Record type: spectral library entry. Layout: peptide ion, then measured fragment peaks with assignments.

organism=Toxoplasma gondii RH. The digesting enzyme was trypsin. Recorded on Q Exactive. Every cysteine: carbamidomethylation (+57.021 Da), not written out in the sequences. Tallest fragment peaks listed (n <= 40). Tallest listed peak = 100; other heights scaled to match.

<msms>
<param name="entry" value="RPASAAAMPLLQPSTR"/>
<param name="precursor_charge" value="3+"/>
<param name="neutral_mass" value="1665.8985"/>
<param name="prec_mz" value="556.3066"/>
<mzs>101.071 104.053 129.102 175.119 183.149 210.025 211.144 230.630 242.151 276.167 277.655 285.653 313.175 324.228 342.185 363.199 378.694 427.221 443.227 452.286 456.269 460.251 483.762 516.291 526.309 554.305 570.301 571.285 588.309 597.348 625.341 701.393 728.387 756.381 758.376 814.475 911.530 938.528 966.517 1079.598</mzs>
<intensities>6 54 2 8 35 8 33 11 7 2 6 5 14 9 2 5 16 18 9 7 39 93 2 4 3 22 6 9 43 19 100 60 44 98 4 20 88 8 27 4</intensities>
<label>"immonium Q" "immonium M" "" "y1" "int(PL-CO)" "" "int(PL)" "y4 2+" "int(LQ)" "y2" "b6 2+" "y5-H2O 2+" "b7 2+" "int(PLL)" "int(MPL)" "y3" "b8 2+" "b9 2+" "y4-NH3" "int(PLLQ)" "y8 2+" "y4" "b10 2+" "" "a6" "b6" "y5-H2O" "y5-NH3" "y5" "a7" "b7" "y6" "a8" "b8" "" "y7" "y8" "a10" "b10" "b11"</label>
</msms>
Conf.: 0.99

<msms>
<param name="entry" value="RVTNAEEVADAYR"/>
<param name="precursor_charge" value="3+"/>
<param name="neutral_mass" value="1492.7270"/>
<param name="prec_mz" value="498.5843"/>
<mzs>102.055 120.081 129.102 130.050 136.076 143.118 158.092 175.119 183.113 187.071 201.087 201.123 207.113 241.082 249.145 256.177 259.091 271.655 321.155 336.177 338.182 357.223 392.191 400.697 409.219 471.267 514.309 524.246 542.304 595.283 643.351 654.319 671.346 694.351 772.394 783.367 800.389 805.383 823.393 899.456</mzs>
<intensities>55 4 5 5 9 5 4 20 6 5 5 5 5 8 5 6 5 6 7 7 10 6 4 5 56 36 19 58 58 98 9 4 51 37 15 4 100 7 32 9</intensities>
<label>"immonium E" "b2-NH3 2+" "" "" "immonium Y" "" "y1-NH3" "y1" "int(VT-H2O)" "int(AD)" "int(AE)" "int(VT)" "" "int(EE-H2O)" "" "b2" "int(EE)" "b5 2+" "y2-NH3" "b6 2+" "y2" "b3" "y3-NH3" "b7 2+" "y3" "b4" "a5" "y4" "b5" "y5" "a6" "b6-NH3" "b6" "y6" "a7" "b7-NH3" "b7" "y7-H2O" "y7" "b8"</label>
</msms>
Conf.: 0.99

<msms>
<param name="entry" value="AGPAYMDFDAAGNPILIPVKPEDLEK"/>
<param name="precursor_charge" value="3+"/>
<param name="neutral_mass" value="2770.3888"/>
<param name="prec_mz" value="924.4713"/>
<mzs>115.087 129.103 136.076 147.113 169.098 183.150 186.124 211.145 226.119 269.162 297.157 324.229 325.225 332.161 387.204 389.242 415.200 432.226 460.221 527.795 578.230 591.263 730.364 745.947 831.479 858.460 866.999 881.788 902.520 908.478 960.033 1033.569 1054.582 1091.081 1156.602 1167.672 1238.141 1280.753 1281.520 1490.890</mzs>
<intensities>8 10 8 8 11 13 8 7 38 24 31 11 8 9 6 8 14 22 23 17 6 11 32 10 9 9 7 6 9 7 8 10 100 14 16 18 10 13 9 14</intensities>
<label>"" "y1-H2O" "immonium Y" "y1" "int(PA)" "int(PI-CO)" "" "int(PI)" "b3" "a4" "b4" "int(PIL)" "int(PVK)" "int(PAY)" "" "y3" "" "a5" "b5" "y9 2+" "int(PAYMD)" "b6" "y6" "y13 2+" "y15 2+" "y7" "y16 2+" "y24 3+" "y17 2+" "" "y18 2+" "y19 2+" "y9" "y20 2+" "y21 2+" "y10" "y22 2+" "y11" "b13" "y13"</label>
</msms>
Conf.: 0.99